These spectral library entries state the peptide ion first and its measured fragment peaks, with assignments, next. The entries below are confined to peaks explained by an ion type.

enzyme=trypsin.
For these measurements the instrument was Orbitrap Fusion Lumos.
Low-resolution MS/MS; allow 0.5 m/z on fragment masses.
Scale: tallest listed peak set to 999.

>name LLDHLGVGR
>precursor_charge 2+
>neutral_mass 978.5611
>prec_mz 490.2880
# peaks
175.25 / 119 "y1"; 199.23 / 214 "a2"; 227.25 / 72 "b2"; 232.24 / 59 "y2"; 251.16 / 222 "y5^2"
319.90 / 457 "y6^2"; 331.29 / 60 "y3"; 342.23 / 61 "b3"; 377.48 / 611 "y7^2"; 388.29 / 608 "y4"
433.89 / 525 "y8^2"; 451.28 / 188 "a4"; 479.32 / 200 "b4"; 481.50 / 246 "precursor-H2O^2"; 501.36 / 534 "y5"
564.41 / 141 "a5"; 592.43 / 161 "b5"; 638.39 / 451 "y6"; 649.41 / 57 "b6"; 730.46 / 964 "b7-H2O"
735.40 / 69 "y7-H2O"; 748.51 / 62 "b7"; 753.42 / 999 "y7"; 866.50 / 210 "y8"
//
Estimated confidence: near certain, 99%

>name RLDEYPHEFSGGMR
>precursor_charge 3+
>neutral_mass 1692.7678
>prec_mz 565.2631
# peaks
385.42 / 119 "b3"; 420.37 / 79 "y4"; 456.37 / 439 "b7^2"; 460.67 / 139 "y8^2"; 507.22 / 378 "y5"
509.52 / 250 "y9^2"; 514.42 / 297 "b4"; 520.88 / 437 "b8^2"; 559.43 / 440 "precursor-H2O^3"; 594.49 / 142 "b9^2"
654.38 / 717 "y6"; 677.40 / 999 "b5"; 751.50 / 61 "b13-H2O^2"; 765.39 / 85 "y7-H2O"; 769.45 / 155 "y13^2"
774.42 / 163 "b6"; 783.38 / 835 "y7"; 911.47 / 93 "b7"; 920.43 / 314 "y8"; 1017.52 / 105 "y9"
//
Estimated confidence: very likely, 85%
Other candidates: RIDEYPHEFSGGMR, long shot, 15%

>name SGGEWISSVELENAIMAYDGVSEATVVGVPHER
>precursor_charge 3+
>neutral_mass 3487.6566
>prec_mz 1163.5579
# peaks
331.15 / 134 "b4"; 489.26 / 145 "a5"; 499.26 / 167 "b5-H2O"; 517.26 / 344 "b5"; 538.30 / 999 "y4"
602.31 / 144 "a6"; 612.35 / 105 "b6-H2O"; 630.35 / 275 "b6"; 637.37 / 102 "y5"; 694.42 / 623 "y6"
717.46 / 130 "b7"; 793.49 / 591 "y7"; 804.44 / 94 "b8"; 885.44 / 115 "b9-H2O"; 892.57 / 229 "y8"
959.40 / 95 "y18^2"; 975.51 / 199 "y9-H2O"; 993.58 / 330 "y9"; 1032.59 / 153 "b10"; 1064.61 / 344 "y10"
1145.58 / 130 "b11"; 1175.70 / 119 "y11-H2O"; 1193.65 / 261 "y11"; 1262.73 / 105 "y12-H2O"; 1280.71 / 973 "y12"
1293.86 / 155 "y24^2"; 1379.77 / 178 "y13"; 1430.49 / 330 "y27^2"; 1436.80 / 683 "y14"; 1459.71 / 253 "b14"
1551.85 / 570 "y15"; 1572.85 / 98 "b15"; 1714.87 / 575 "y16"; 1785.91 / 578 "y17"; 1916.94 / 770 "y18"
//
Estimated confidence: near certain, 99%

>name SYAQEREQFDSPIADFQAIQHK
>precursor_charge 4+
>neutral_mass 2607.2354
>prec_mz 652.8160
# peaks
223.31 / 875 "a2"; 251.25 / 248 "b2"; 525.43 / 178 "y4"; 529.53 / 220 "y9^2"; 586.11 / 260 "y10^2"
596.43 / 429 "y5"; 634.66 / 686 "y11^2"; 678.14 / 331 "y12^2"; 707.41 / 217 "y6-NH3 or a6"; 720.74 / 248 "y18^3"
724.52 / 293 "y6"; 735.58 / 201 "y13^2"; 763.43 / 449 "y19^3"; 786.96 / 858 "y20^3"; 809.24 / 261 "y14^2"
869.58 / 160 "b15^2"; 871.62 / 445 "y7"; 986.57 / 653 "y8"; 992.51 / 145 "b8"; 1057.60 / 999 "y9"
1170.67 / 270 "y10"; 1267.70 / 248 "y11"
//
Estimated confidence: near certain, 99%

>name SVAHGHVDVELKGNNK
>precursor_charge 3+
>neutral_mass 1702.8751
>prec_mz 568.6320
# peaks
159.16 / 215 "a2"; 187.20 / 128 "b2"; 337.42 / 151 "y6^2"; 367.26 / 71 "a4"; 395.33 / 68 "b4"
402.28 / 338 "b8^2"; 432.32 / 259 "y4"; 451.26 / 240 "y8^2"; 483.25 / 442 "y13^3"; 506.99 / 705 "y14^3"
516.32 / 302 "b10^2"; 539.87 / 95 "y15^3"; 558.65 / 128 "y10^2"; 560.37 / 306 "y5"; 562.84 / 563 "precursor-H2O^3"
589.39 / 187 "b6"; 627.13 / 159 "y11^2"; 637.24 / 78 "b12^2"; 655.64 / 626 "y12^2"; 673.46 / 318 "y6"
688.44 / 85 "b7"; 724.12 / 559 "y13^2"; 750.68 / 241 "y14-H2O^2"; 759.69 / 999 "y14^2"; 779.35 / 86 "b15^2"
802.50 / 216 "y7"; 803.45 / 450 "b8"; 901.55 / 218 "y8"; 998.59 / 67 "y9-H2O"; 1016.55 / 279 "y9"
1031.55 / 292 "b10"; 1115.65 / 155 "y10"; 1144.64 / 150 "b11"; 1309.76 / 69 "y12"
//
Estimated confidence: near certain, 99%